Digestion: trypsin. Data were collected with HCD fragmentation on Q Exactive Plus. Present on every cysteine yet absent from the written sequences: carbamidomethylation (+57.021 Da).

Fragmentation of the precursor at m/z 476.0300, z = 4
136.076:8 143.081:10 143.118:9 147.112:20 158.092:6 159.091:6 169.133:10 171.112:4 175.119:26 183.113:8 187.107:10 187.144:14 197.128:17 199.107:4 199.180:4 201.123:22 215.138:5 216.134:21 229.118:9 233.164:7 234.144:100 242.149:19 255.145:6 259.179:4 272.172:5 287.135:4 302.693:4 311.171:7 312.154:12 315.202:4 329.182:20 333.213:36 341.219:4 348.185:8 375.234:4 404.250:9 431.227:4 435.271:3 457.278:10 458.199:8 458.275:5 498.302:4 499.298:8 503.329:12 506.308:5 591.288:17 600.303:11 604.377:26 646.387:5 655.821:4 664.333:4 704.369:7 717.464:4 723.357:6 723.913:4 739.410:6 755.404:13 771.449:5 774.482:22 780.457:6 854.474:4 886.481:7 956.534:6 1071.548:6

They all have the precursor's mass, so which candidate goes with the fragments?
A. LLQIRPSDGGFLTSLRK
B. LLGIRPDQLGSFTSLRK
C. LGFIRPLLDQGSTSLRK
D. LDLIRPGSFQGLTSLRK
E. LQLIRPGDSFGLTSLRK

Candidate D. Matches (b and y ions) = 5 for A, 4 for B, 5 for C, 9 for D and 7 for E.

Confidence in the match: 0.99
Annotated peaks: 147.112 -> y1 | 201.123 -> a2 | 229.118 -> b2 | 302.693 -> y5^2+ | 503.329 -> y4 | 604.377 -> y5 | 717.464 -> y6 | 723.913 -> y13^2+ | 771.449 -> y14-H2O^2+ | 774.482 -> y7 | 780.457 -> y14^2+
Probable second peptide in the scan: SAQHWLLDGFPR (3+), giving 175.119 -> y1 | 272.172 -> y2 | 287.135 -> b3 | 591.288 -> y5 | 704.369 -> y6 | 723.357 -> b6